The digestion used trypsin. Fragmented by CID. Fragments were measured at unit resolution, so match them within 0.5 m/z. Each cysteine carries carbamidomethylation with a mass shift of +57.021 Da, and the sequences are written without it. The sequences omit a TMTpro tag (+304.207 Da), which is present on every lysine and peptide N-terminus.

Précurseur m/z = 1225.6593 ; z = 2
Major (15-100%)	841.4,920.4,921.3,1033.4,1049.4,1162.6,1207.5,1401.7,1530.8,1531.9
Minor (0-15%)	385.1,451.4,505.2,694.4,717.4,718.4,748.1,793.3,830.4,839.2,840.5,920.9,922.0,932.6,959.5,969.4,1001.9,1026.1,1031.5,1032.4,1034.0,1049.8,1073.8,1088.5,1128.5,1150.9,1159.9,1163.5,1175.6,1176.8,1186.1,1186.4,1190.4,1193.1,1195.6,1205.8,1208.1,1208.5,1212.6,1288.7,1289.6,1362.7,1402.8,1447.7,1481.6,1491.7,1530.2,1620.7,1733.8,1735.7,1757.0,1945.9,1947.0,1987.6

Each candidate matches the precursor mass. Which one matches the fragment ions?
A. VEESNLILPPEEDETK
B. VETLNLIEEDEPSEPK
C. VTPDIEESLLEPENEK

C.

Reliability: 99%
Interpreted peaks: 451.4 y1, 505.2 b2, 694.4 y3, 717.4 b4, 718.4 b4 13C, 830.4 b5, 920.4 y5, 959.5 b6, 1031.5 y6-H2O, 1049.4 y6, 1088.5 b7, 1162.6 y7, 1163.5 y7 13C, 1175.6 b8, 1288.7 b9, 1289.6 b9 13C, 1362.7 y9, 1401.7 b10, 1402.8 b10 13C, 1491.7 y10, 1530.8 b11, 1531.9 b11 13C, 1620.7 y11, 1733.8 y12, 1757.0 b13, 1945.9 y14, 1947.0 y14 13C